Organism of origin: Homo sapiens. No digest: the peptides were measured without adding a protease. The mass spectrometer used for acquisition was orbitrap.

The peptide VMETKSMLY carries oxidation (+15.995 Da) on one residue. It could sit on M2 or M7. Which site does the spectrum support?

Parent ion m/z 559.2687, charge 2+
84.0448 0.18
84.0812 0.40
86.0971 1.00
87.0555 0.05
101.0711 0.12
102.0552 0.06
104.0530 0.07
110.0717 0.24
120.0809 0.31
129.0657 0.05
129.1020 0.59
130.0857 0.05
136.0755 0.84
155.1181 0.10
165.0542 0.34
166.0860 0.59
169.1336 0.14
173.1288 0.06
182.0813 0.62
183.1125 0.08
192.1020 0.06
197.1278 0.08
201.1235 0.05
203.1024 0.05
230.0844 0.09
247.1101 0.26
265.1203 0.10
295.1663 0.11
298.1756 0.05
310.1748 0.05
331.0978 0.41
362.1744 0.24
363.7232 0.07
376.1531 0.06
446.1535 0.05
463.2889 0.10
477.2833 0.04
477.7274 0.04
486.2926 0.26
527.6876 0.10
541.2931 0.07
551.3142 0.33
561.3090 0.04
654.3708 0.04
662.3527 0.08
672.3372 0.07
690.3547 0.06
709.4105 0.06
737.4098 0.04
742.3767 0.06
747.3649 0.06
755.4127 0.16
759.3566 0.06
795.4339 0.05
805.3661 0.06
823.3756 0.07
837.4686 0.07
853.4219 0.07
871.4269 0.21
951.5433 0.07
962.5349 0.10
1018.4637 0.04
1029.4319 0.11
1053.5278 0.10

The site is M2, and the peptide is written VM(+15.99)ETKSMLY. Putting the modification on M2 matches b2 at 247.1101, y6 at 742.3767 and y7 at 871.4269; putting it on M7 does not.

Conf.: 99%
Marked peaks: 84.0448 is imm(E-H2O); 84.0812 is imm(K-NH3); 86.0971 is imm(L/I); 102.0552 is imm(E); 104.0530 is imm(M); 136.0755 is imm(Y); 182.0813 is y1; 183.1125 is b2-CH4SO; 247.1101 is b2; 295.1663 is y2; 376.1531 is b3; 742.3767 is y6; 805.3661 is b7-H2O; 823.3756 is b7; 853.4219 is y7-H2O; 871.4269 is y7; 1018.4637 is y8
Probably co-isolated: KQFHLTPVM(+15.99) [z=2] - 265.1203 is y2; 362.1744 is y3; 541.2931 is b4; 654.3708 is b5; 951.5433 is b8